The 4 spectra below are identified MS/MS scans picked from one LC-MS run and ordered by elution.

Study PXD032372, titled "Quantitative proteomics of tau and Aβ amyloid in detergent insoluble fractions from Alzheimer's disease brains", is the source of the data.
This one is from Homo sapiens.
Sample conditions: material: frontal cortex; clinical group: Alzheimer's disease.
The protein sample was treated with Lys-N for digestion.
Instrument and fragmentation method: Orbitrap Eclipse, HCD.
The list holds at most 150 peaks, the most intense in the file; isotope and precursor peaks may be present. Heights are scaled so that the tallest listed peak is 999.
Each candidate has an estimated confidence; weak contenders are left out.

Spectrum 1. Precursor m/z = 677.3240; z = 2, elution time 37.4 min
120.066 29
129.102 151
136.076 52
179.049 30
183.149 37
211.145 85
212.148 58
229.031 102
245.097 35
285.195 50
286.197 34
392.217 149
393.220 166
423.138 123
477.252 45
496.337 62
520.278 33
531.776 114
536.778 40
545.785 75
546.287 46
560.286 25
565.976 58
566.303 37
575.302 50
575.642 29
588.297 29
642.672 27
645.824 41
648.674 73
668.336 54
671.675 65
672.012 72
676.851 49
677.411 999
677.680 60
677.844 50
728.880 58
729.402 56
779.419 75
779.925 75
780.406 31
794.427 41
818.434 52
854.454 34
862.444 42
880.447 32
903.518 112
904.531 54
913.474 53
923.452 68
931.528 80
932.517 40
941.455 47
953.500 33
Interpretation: KSARNFNLPM[Oxidation]C[Carbamidomethyl] [90%]
Mods: oxidation on M10 and carbamidomethylation on C11; Calculated mass: 1352.6329 Da; Precursor error: +0.4 ppm; Matched intensity: 10%; Bond coverage: 3 of 10; Residues whose order the peaks leave open: K1-N7, P9-M10
Peak assignments:
- 179.05: y1
- 423.14: y3
- 588.30: b10^2+
- 818.43: b7
- 903.52: a8
- 931.53: b8

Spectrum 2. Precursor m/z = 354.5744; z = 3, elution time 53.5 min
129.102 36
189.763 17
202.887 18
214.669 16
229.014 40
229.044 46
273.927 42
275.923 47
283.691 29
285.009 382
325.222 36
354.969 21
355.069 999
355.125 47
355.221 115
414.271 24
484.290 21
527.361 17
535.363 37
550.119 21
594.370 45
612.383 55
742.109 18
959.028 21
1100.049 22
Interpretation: KPVPLIGPKL [90%]
Mods: none; Calculated mass: 1060.7009 Da; Precursor error: +0.5 ppm; Matched intensity: 5%; Bond coverage: 3 of 9; Residues whose order the peaks leave open: K1-V3, P4-L5, G7-L10
Peak assignments:
- 325.22: b3
- 414.27: y4
- 527.36: y5
- 535.36: b5

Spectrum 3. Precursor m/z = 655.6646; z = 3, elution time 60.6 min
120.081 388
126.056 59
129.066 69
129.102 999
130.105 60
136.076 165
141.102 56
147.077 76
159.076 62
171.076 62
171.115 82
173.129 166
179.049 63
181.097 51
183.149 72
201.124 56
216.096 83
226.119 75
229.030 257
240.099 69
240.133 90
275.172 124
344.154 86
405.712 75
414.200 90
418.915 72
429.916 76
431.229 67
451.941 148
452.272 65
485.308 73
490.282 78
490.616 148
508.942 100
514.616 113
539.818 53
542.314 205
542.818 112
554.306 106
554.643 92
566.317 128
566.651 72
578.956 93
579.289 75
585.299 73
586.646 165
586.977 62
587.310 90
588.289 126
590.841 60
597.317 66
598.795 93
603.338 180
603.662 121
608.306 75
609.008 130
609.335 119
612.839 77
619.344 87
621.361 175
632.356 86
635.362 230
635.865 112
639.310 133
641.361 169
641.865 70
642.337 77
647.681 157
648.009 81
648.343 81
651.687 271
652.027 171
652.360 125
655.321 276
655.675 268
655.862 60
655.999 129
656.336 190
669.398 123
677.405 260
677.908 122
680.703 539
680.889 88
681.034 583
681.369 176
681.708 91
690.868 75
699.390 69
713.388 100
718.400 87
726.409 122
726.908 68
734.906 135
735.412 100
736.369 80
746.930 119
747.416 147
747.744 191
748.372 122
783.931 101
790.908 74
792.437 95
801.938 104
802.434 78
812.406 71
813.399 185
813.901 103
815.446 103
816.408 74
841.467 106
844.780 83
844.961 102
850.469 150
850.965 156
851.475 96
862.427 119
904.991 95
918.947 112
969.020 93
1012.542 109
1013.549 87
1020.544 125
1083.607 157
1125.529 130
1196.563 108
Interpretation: KNVQDAIADAEQRGEHAL [90%]
Mods: none; Calculated mass: 1963.9712 Da; Precursor error: +0.4 ppm; Matched intensity: 8%; Bond coverage: 8 of 17; Residues whose order the peaks leave open: N2-V3, A6-I7, D9-E11, Q12-E15, H16-L18
Peak assignments:
- 226.12: b2-NH3
- 405.71: y7^2+
- 585.30: b5
- 598.80: y11^2+
- 639.31: b6-NH3
- 748.37: y14^2+
- 812.41: y15^2+
- 813.40: b15^2+
- 813.90: b15^2+ 13C
- 918.95: y17^2+
- 1125.53: y10
- 1196.56: y11

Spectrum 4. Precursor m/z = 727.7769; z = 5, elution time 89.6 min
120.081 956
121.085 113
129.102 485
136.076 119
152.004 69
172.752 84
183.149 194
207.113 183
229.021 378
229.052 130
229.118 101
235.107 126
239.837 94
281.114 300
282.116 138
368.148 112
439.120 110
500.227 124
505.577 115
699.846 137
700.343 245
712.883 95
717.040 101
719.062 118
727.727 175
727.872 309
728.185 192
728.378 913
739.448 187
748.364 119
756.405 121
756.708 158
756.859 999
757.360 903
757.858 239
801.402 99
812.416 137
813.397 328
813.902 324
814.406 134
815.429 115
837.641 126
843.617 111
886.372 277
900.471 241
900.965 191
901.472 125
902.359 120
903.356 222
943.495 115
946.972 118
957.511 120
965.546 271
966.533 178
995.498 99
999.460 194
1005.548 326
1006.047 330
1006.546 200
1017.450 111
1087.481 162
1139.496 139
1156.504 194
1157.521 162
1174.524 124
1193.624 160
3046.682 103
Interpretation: KSC[Carbamidomethyl]HTGLGRSAGWNIPIGLLYC[Carbamidomethyl]DLPEPRKPLE [90%]
Mods: carbamidomethylation on C3 and carbamidomethylation on C22; Calculated mass: 3633.8548 Da; Precursor error: -1.8 ppm; Matched intensity: 35%; Bond coverage: 8 of 31; Residues whose order the peaks leave open: K1-W13, P16-I17, L20-L24, P25-E26, P27-E32
Peak assignments:
- 136.08: Imm-Y
- 699.85: b13^2+
- 739.45: y6
- 748.36: b14-NH3^2+
- 756.86: b14^2+
- 757.36: b14^2+ 13C
- 757.86: b14^2+ 13C2
- 813.40: b15^2+
- 813.90: b15^2+ 13C
- 814.41: b15^2+ 13C2
- 815.43: y13^2+
- 900.47: y15^2+
- 946.97: b18^2+
- 965.55: y8
- 1005.55: y17^2+
- 1006.05: y17^2+ 13C
- 1006.55: y17^2+ 13C2